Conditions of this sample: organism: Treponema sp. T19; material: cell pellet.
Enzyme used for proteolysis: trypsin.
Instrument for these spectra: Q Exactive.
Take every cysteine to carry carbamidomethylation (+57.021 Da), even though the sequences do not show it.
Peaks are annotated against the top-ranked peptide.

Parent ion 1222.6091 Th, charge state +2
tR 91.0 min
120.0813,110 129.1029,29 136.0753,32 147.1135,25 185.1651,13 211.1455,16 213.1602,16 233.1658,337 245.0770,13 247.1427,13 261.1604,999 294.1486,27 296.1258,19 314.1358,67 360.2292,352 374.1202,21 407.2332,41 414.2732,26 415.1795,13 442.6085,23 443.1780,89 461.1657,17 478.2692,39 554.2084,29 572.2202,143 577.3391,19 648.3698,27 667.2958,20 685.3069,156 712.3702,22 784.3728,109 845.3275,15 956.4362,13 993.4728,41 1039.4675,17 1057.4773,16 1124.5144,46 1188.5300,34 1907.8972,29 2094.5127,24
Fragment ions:
147.1135	y1
294.1486	y2
407.2332	y3
478.2692	y4
712.3702	y6
956.4362	y8
1188.5300	y10
261.1604	b2
360.2292	b3
129.1029	y1-H2O
414.2732	y4-CH4SO
577.3391	y5-CH4SO
648.3698	y6-CH4SO
1907.8972	y17-CH4SO
233.1658	a2
185.1651	internal-VI-CO
211.1455	internal-IP
213.1602	internal-VI
245.0770	internal-DE
247.1427	internal-FV
296.1258	internal-PTD-H2O
314.1358	internal-PTD
374.1202	internal-DEE
443.1780	internal-PTDE
572.2202	internal-PTDEE
685.3069	internal-PTDEEL
120.0813	Imm-F
136.0753	Imm-Y
Possible peptides:
* IFVIPTDEELVMTEDAYALM(+15.99)K, 99%
Mods: oxidation on M20; Precursor error: +5.5 ppm; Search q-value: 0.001